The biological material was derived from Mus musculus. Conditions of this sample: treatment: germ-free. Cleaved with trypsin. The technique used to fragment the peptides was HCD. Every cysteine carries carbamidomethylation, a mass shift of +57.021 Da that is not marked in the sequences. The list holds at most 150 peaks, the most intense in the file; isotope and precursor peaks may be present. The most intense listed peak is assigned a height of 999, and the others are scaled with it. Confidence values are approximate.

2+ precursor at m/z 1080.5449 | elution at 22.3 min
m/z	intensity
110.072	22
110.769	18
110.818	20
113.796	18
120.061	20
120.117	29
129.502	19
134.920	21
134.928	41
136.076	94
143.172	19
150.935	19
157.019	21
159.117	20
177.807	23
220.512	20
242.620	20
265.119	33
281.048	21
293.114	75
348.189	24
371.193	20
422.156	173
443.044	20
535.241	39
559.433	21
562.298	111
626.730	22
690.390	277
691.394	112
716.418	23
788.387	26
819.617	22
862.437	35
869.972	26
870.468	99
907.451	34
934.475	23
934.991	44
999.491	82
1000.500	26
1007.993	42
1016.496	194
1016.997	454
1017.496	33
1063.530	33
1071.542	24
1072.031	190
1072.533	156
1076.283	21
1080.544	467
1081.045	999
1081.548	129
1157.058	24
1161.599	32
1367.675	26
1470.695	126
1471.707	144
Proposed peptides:
  YEELQITAGRHGDSVRNSK - 0.90
Modified residues: none
Intensity explained: 68%
Cleavages seen: 7 of 18
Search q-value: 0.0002
Source protein: Keratin, type II cytoskeletal 1 (KRT1, P04264)
Measured neutral mass: 2159.075 Da
Residues whose order the peaks leave open: Y1-E2, Q5-R10, G12-D13, S14-R16, N17-K19
Fragment matches: 348.19 y(3), 690.39 y(6), 862.44 y(8), 999.49 y(9), 869.97 y(16)++, 293.11 b(2), 422.16 b(3), 535.24 b(4), 1161.60 b(10), 1470.70 b(13), 788.39 y(7)-NH3, 1367.68 y(13)-NH3, 265.12 a(2), 1071.54 p-H2O++, 1072.03 p-NH3++, 1080.54 p++, 371.19 int(ELQ), 110.07 immonium H, 136.08 immonium Y, 691.39 y(6) iso1, 1000.50 y(9) iso1, 1072.53 p-NH3++ iso1, 1081.05 p++ iso1, 1081.55 p++ iso2, 1471.71 b(13) iso1